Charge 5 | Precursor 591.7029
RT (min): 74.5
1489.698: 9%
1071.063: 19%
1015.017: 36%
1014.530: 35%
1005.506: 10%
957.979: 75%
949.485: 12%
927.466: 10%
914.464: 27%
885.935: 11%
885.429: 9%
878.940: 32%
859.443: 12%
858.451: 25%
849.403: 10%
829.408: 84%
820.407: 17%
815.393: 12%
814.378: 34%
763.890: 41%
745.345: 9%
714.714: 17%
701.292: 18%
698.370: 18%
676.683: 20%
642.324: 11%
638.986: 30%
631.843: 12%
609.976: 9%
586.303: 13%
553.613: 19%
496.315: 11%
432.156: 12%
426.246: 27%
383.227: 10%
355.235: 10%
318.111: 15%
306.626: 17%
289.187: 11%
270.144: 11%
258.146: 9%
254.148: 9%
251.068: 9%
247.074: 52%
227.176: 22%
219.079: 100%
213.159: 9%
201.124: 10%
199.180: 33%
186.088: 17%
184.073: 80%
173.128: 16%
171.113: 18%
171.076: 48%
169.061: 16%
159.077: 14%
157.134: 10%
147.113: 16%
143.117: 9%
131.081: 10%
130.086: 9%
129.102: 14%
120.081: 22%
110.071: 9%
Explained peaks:
147.113 y1 +K
289.187 y3 +AA
426.246 y4 +H
858.451 y8
698.370 y12²⁺
763.890 y13²⁺ +M
829.408 y14²⁺ +M
878.940 y15²⁺ +V
586.303 y15³⁺
914.464 y16²⁺ +A
609.976 y16³⁺
957.979 y17²⁺ +S
638.986 y17³⁺
1014.530 y18²⁺ +L
676.683 y18³⁺
1071.063 y19²⁺ +L
247.074 b2 +DM
318.111 b3 +A
432.156 b4 +N
701.292 b7 +PTA
814.378 b8 +L
927.466 b9 +L
129.102 y1-H2O
130.086 y1-NH3
201.124 y2-NH3
820.407 y14-H2O²⁺
1005.506 y18-H2O²⁺
219.079 a2
131.081 SA-CO internal
143.117 AV-CO internal
159.077 SA internal
171.113 AV internal
186.088 AN internal
199.180 LL-CO internal
227.176 LL internal
258.146 SAV internal
270.144 PTA internal
383.227 PTAL internal
496.315 PTALL internal
110.071 H immonium
120.081 F immonium
Top candidate: DMANPTALLLSAVMMLRHMGLFDHAAK
Confidence in the match: 99%
Theoretical neutral mass: 2953.4799 Da
Precursor error: -0.6 ppm
Protein's organism: Mus musculus
Neutral mass: 2953.478 Da

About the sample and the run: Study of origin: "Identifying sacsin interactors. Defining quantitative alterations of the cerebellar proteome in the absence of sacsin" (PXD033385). The study's record names Homo sapiens and Mus musculus. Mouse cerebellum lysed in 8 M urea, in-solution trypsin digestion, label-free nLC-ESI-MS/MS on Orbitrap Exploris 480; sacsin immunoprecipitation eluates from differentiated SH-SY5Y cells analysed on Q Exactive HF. Experimental condition: strain: C57BL/6; material: cerebellum; genotype: wild type; extract: whole tissue lysate (8 M urea); method: Orbitrap Exploris 480. Digestion was done with trypsin. Frag. method: HCD.